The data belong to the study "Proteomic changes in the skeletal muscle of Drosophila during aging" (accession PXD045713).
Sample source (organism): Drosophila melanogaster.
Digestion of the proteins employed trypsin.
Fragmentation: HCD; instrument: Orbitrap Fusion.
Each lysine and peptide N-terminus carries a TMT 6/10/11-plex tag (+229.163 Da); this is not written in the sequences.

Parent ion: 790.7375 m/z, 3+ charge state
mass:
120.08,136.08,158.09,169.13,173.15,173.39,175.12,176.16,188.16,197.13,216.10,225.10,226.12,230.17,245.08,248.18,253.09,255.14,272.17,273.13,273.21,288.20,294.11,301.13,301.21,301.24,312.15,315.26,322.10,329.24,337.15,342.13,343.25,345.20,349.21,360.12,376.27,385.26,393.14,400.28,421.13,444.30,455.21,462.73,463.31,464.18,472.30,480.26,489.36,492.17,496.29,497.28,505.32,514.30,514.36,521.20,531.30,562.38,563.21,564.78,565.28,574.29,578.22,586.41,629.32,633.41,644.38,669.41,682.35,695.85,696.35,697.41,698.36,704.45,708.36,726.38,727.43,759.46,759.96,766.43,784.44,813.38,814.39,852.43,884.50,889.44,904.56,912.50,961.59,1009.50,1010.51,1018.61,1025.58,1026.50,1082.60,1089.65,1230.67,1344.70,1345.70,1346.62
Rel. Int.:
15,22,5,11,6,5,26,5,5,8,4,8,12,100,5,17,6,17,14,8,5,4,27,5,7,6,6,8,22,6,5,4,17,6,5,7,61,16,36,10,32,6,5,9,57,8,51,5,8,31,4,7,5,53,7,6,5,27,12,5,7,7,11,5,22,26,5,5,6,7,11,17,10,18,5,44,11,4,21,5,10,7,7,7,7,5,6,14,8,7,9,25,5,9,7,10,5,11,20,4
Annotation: 230.17 -> tag ion | 514.30 -> y4 | 472.30 -> b2 | 726.38 -> y6 | 175.12 -> y1 | 629.32 -> y5 | 136.08 -> immonium Y | 343.25 -> b1 | 255.14 -> y2-NH3 | 697.41 -> b4 | 385.26 -> y3 | 120.08 -> immonium F | 912.50 -> b6 | 272.17 -> y2 | 1344.70 -> b10 | 784.44 -> b5 | 1026.50 -> y8 | 315.26 -> a1 | 1082.60 -> b8 | 884.50 -> a6 | 444.30 -> a2 | 669.41 -> a4 | 158.09 -> y1-NH3 | 1025.58 -> b7 | 455.21 -> int. PDEL | 708.36 -> y6-H2O | 889.44 -> y7 | 766.43 -> b5-H2O | 496.29 -> y4-H2O | 342.13 -> int. PDE
Plausible peptides:
#1 IEPQSQLGFDHYPDELPR (confidence 99%)
Formula: C104[13C]4H161N26[15N]O33
Monoisotopic mass: 2369.1855 Da
Error: +2.2 ppm
Share of listed intensity explained: 40%
Cleavages seen: 15 of 17
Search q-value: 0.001
Protein: GH27759p (Dmel\CG1136, Q9VZJ2)
Residues whose order the peaks leave open: P3-Q4, F9-D10